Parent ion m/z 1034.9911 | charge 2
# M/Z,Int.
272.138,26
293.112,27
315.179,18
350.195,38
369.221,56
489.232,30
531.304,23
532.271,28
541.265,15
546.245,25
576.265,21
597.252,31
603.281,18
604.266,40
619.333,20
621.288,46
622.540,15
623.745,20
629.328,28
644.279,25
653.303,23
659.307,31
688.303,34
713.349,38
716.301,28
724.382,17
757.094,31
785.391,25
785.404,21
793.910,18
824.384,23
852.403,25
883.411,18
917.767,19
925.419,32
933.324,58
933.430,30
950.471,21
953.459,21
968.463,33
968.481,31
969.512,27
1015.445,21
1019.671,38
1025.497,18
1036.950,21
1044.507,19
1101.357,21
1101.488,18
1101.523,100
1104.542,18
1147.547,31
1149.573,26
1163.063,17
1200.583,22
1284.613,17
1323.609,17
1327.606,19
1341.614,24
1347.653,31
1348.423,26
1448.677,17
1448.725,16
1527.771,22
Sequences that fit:
#1 YETNLTFVGC[Carbamidomethyl]VGMLDPPR	0.99
Modified residues: carbamidomethylation on C10
Chemical formula: C91H141N23O28S2
Monoisotopic mass: 2067.9758 Da
Error: -3.9 ppm
Intensity explained: 32%
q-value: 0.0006
Source protein: Sarcoplasmic/endoplasmic reticulum calcium ATPase 2 (ATP2A2, P16615)
Residues: 586-603
Precursor neutral mass: 2067.968 Da
Residues the ladder does not order: T3-L5, C10-V11, M13-D15, P16-R18
What each peak is: 293.112 is b2+, 369.221 is y3+, 603.281 is b5-H2O+, 604.266 is b5-NH3+, 621.288 is b5+, 785.404 is y7+, 950.471 is b8-H2O+, 953.459 is y17++, 968.481 is b8+, 1025.497 is b9+, 1044.507 is y9+, 1101.523 is y10+, 1200.583 is y11+, 1284.613 is b11+, 1323.609 is b12-H2O+, 1341.614 is b12+, 1347.653 is y12+, 1448.725 is y13+

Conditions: Sample organism: Homo sapiens. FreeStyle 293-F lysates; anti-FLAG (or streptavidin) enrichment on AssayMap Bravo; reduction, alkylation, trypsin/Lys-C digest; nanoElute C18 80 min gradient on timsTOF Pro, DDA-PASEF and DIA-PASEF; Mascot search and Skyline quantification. Sample details: strain: FreeStyle 293-F; material: cells; treatment: vehicle (DMSO); time: 10 min. Peptides were produced with trypsin as the protease.